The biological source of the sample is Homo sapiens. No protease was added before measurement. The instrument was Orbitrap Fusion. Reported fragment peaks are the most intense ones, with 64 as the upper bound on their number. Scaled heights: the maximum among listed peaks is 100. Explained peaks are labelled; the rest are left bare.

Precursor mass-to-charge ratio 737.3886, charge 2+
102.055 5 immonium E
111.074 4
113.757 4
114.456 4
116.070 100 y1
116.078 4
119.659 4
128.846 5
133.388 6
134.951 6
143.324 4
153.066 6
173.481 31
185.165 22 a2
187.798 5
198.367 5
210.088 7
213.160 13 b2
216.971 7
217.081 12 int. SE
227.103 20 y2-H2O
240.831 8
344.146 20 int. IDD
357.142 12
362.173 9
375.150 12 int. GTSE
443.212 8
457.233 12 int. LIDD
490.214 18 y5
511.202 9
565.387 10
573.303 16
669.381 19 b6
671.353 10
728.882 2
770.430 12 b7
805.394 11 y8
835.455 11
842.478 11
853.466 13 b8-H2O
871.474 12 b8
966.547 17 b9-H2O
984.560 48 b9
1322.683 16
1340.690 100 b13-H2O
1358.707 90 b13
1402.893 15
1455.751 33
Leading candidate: VLIDDLTTLGTSEP
Confidence: 90%
Modifications: none
Formula: C64H108N14O25
Calculated monoisotopic mass: 1472.7610 Da
Mass error: +1.1 ppm
Intensity explained: 67%
Backbone bonds with an ion: 6 of 13
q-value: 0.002
Source protein: 5-taurinomethyluridine-[tRNA] synthase subunit MTO1, mitochondrial (MTO1, Q9Y2Z2)
Location: 474-487
Species: Homo sapiens
Precursor neutral mass: 1472.763 Da
Stretches of unproven order: V1-L2, I3-L6, G10-E13